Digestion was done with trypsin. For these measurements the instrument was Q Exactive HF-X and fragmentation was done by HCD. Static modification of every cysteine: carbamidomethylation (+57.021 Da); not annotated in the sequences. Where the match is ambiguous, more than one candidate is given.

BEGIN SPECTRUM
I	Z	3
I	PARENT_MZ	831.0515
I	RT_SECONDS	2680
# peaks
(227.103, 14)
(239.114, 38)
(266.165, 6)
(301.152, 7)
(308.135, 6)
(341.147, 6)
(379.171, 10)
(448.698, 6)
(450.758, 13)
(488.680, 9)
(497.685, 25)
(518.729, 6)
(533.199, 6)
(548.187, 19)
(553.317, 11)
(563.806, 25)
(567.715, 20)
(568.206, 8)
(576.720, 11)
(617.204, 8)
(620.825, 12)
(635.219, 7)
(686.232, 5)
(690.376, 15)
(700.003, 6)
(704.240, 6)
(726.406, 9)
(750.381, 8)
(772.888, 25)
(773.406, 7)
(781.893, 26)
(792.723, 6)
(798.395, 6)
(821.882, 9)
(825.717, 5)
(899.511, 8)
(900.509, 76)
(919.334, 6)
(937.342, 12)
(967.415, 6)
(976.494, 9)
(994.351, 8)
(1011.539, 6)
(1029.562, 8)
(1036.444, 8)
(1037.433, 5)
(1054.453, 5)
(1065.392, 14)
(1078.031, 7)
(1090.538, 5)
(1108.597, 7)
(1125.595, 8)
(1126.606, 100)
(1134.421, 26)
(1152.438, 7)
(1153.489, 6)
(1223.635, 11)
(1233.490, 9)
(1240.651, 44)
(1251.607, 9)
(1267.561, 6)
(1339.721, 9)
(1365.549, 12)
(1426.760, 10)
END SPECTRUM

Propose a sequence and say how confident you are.
THS(+79.97)AASSSQGASVNPEPLHSSLDK(+4.03)
Assignment confidence: very strong

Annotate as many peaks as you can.
y2 at 266.165, y5 at 553.317, y6 at 690.376, y8 at 900.509, y8(2+) at 450.758, y9 at 1029.562, y10 at 1126.606, y10(2+) at 563.806, y11 at 1240.651, y11(2+) at 620.825, y12 at 1339.721, y13 at 1426.760, b2 at 239.114, b5 at 548.187, b6 at 635.219, b9 at 937.342, b10 at 994.351, b10(2+) at 497.685, b11 at 1065.392, b11(2+) at 533.199, b12 at 1152.438, b12(2+) at 576.720, b14 at 1365.549, y9-H2O at 1011.539, y10-H2O at 1108.597, y11-NH3 at 1223.635, y22-H3PO4(2+) at 1078.031, b3-H3PO4 at 308.135, b4-H3PO4 at 379.171, b6-H2O at 617.204, b7-H2O at 704.240, b9-H2O at 919.334, b10-H3PO4(2+) at 448.698, b10-H2O(2+) at 488.680, b11-H3PO4 at 967.415, b12-H3PO4 at 1054.453, b12-H2O at 1134.421, b12-H2O(2+) at 567.715, b12-NH3(2+) at 568.206, b13-H2O at 1233.490, b14-H3PO4 at 1267.561, p-H3PO4(3+) at 798.395, internal PE at 227.103, internal SVN at 301.152, internal NPE at 341.147

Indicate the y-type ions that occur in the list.
y2, y5, y6, y8, y9, y10, y11, y12 and y13.